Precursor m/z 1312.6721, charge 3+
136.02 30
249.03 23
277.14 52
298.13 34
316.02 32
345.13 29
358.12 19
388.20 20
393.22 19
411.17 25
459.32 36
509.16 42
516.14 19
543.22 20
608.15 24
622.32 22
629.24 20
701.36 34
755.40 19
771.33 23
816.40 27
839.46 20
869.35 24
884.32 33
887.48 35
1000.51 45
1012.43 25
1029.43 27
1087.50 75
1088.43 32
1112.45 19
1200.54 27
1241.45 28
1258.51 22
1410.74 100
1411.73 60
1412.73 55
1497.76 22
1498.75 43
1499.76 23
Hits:
1. LYVESYEPDTTKQDQDTQIALSPLISLADEIAQIK, probability 90%
Modifications: none | Chemical formula: C174H279N41O62 | Precursor error: +0.1 ppm | Source protein: phosphoglucomutase (alpha-D-glucose-1,6-bisphosphate-dependent) (Tery_1084, Q116X2) | Protein's organism: Trichodesmium erythraeum | Precursor neutral mass: 3934.994 Da
Explained peaks:
| m/z | ion |
|---|---|
| 136.02 | imm(Y) |
| 249.03 | a2 |
| 277.14 | b2 |
| 358.12 | b3-18 |
| 388.20 | y3 |
| 459.32 | y4 |
| 701.36 | y6 |
| 755.40 | b6 |
| 816.40 | y7 |
| 869.35 | y8-18 |
| 884.32 | b7 |
| 887.48 | y8 |
| 1000.51 | y9 |
| 1012.43 | y19^2 or y28-18^3 |
| 1087.50 | y10 |
| 1088.43 | y10 isotope |
| 1200.54 | y11 |
| 1410.74 | y13 |
| 1411.73 | y13 isotope |
| 1497.76 | y14 |

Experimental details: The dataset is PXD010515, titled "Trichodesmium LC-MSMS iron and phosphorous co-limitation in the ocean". The specimen is from Trichodesmium erythraeum IMS101. Sample details: strain: IMS101. Digestion enzyme: trypsin. Acquisition instrument: Orbitrap Fusion. The fragment scans are low resolution (about ±0.5 m/z).